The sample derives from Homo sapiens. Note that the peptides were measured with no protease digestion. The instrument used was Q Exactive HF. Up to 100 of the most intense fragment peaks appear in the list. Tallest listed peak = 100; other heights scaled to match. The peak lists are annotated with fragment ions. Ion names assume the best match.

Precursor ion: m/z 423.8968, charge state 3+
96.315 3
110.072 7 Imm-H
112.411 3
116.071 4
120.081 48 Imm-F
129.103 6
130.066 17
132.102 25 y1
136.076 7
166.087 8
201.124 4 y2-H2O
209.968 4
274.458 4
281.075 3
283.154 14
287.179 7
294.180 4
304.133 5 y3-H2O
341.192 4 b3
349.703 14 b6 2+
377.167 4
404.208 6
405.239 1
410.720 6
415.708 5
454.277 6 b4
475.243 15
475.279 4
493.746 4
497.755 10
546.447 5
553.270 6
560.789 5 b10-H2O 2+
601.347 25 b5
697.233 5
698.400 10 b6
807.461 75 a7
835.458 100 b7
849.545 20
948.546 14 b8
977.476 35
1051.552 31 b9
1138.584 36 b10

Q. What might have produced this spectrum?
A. SPRIFPHLCSL (prob. 99%)

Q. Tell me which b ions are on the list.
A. b3, b4, b5, b6, b7, b8, b9 and b10.